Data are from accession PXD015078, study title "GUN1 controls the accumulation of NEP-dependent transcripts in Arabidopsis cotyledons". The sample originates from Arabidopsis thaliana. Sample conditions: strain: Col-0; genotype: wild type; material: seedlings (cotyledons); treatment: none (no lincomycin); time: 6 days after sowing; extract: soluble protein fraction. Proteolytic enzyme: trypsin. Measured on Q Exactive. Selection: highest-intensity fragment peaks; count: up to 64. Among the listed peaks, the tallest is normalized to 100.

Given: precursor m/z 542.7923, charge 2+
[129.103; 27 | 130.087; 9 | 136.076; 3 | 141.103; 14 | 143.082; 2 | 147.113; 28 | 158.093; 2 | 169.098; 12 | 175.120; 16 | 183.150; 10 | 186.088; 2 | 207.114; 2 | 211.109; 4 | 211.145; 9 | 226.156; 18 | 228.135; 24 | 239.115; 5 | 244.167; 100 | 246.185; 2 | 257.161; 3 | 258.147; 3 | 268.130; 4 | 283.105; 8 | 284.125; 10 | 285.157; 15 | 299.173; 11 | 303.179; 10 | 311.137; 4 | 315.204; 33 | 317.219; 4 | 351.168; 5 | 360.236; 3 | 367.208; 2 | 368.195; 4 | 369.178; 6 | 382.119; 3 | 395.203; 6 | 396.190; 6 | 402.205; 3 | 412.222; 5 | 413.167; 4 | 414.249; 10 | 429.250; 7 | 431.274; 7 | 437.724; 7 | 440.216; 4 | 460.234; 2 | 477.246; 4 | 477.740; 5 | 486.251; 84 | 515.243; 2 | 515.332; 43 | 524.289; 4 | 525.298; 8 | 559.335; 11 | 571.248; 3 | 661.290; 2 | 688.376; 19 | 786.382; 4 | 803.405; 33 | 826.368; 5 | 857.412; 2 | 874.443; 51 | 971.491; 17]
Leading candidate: LPADEQAGKR
Probability correct: 99%
Mods: none; Molecular formula: C45H77N15O16; Mass error: +2.6 ppm; Share of listed intensity explained: 41%; Cleavages seen: 8 of 9; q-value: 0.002; Order taken from the database: G8-K9
Explained peaks:
[129.103; 27 "?" | 130.087; 9 "?" | 136.076; 3 "?" | 141.103; 14 "?" | 143.082; 2 "?" | 147.113; 28 "?" | 158.093; 2 "y1-NH3" | 169.098; 12 "?" | 175.120; 16 "y1" | 183.150; 10 "a2" | 186.088; 2 "?" | 207.114; 2 "?" | 211.109; 4 "?" | 211.145; 9 "b2" | 226.156; 18 "?" | 228.135; 24 "?" | 239.115; 5 "?" | 244.167; 100 "?" | 246.185; 2 "?" | 257.161; 3 "internal AGK" | 258.147; 3 "?" | 268.130; 4 "?" | 283.105; 8 "?" | 284.125; 10 "internal PAD" | 285.157; 15 "?" | 299.173; 11 "?" | 303.179; 10 "?" | 311.137; 4 "?" | 315.204; 33 "?" | 317.219; 4 "?" | 351.168; 5 "?" | 360.236; 3 "y3" | 367.208; 2 "?" | 368.195; 4 "?" | 369.178; 6 "?" | 382.119; 3 "?" | 395.203; 6 "?" | 396.190; 6 "?" | 402.205; 3 "y7^2" | 412.222; 5 "?" | 413.167; 4 "internal PADE" | 414.249; 10 "y4-NH3" | 429.250; 7 "?" | 431.274; 7 "y4" | 437.724; 7 "y8^2" | 440.216; 4 "?" | 460.234; 2 "?" | 477.246; 4 "y9-H2O^2" | 477.740; 5 "y9-NH3^2" | 486.251; 84 "y9^2" | 515.243; 2 "?" | 515.332; 43 "?" | 524.289; 4 "?" | 525.298; 8 "?" | 559.335; 11 "y5" | 571.248; 3 "?" | 661.290; 2 "?" | 688.376; 19 "y6" | 786.382; 4 "y7-NH3" | 803.405; 33 "y7" | 826.368; 5 "?" | 857.412; 2 "y8-NH3" | 874.443; 51 "y8" | 971.491; 17 "y9"]